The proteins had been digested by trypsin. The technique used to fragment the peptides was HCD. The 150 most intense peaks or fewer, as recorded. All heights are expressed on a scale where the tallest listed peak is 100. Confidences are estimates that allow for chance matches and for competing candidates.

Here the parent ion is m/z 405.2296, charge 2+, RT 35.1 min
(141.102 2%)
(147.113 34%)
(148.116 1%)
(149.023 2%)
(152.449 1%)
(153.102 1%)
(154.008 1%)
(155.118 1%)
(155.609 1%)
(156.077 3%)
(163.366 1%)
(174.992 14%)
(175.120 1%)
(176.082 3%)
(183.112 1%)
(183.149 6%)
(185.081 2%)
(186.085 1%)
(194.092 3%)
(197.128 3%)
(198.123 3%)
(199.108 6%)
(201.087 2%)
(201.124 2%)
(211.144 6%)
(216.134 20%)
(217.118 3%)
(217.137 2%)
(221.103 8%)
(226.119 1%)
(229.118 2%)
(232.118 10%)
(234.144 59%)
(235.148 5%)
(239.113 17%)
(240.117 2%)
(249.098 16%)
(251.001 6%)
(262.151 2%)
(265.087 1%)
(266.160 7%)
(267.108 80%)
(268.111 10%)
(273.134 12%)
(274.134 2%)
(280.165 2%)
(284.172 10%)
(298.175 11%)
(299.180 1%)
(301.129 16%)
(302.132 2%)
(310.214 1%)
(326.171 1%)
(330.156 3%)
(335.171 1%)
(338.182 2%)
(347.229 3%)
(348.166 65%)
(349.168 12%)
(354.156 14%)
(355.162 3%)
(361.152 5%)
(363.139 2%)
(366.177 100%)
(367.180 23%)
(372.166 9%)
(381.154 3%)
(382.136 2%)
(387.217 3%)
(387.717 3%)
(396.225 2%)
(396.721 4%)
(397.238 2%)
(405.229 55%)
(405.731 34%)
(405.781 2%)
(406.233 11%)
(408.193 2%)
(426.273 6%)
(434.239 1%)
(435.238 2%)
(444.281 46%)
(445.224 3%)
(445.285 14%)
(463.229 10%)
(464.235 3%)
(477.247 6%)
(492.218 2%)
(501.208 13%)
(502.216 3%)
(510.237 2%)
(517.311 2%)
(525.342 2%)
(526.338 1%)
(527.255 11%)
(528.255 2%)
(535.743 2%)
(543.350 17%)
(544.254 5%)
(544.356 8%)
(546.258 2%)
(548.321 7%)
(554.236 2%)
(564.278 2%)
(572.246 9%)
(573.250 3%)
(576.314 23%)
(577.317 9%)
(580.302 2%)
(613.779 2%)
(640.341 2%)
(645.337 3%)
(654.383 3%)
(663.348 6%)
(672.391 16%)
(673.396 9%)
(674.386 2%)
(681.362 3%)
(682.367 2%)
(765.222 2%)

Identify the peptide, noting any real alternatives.
HEVPLSK, probability 99%

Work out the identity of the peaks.
y1 147.11; y2 234.14; y3 347.23; y4 444.28; y5 543.35; y6 672.39; b2 267.11; b3 366.18; b4 463.23; b4++ 232.12; b5 576.31; b6 663.35; y2-H2O 216.13; y2-NH3 217.12; y4-H2O 426.27; y5-H2O 525.34; y6-H2O 654.38; b2-H2O 249.10; b3-H2O 348.17; b6-H2O 645.34; a2 239.11; a3 338.18; a4 435.24; a5 548.32; p-H2O++ 396.23; p++ 405.23; int. LS-H2O 183.11; int. PL-CO 183.15; int. VP 197.13; int. LS 201.12; int. PL 211.14; int. EV 229.12; int. PLS-H2O 280.17; int. PLS 298.18; int. VPL 310.21; int. EVP 326.17; y1 isotope 148.12; y2-H2O isotope 217.14; y2 isotope 235.15; a2 isotope 240.12; b2 isotope 268.11; int. PLS isotope 299.18; b3-H2O isotope 349.17; b3 isotope 367.18; p++ isotope 405.73; p++ 2nd isotope 406.23; y4 isotope 445.29; b4 isotope 464.24; y5 isotope 544.36; b5 isotope 577.32; y6 isotope 673.40
Likely also present: HYAEALNEHK/3 at m/z 404.53, with y2 284.17; b2 301.13; b3 372.17; b4 501.21; y4 527.26; b5 572.25; y5 640.34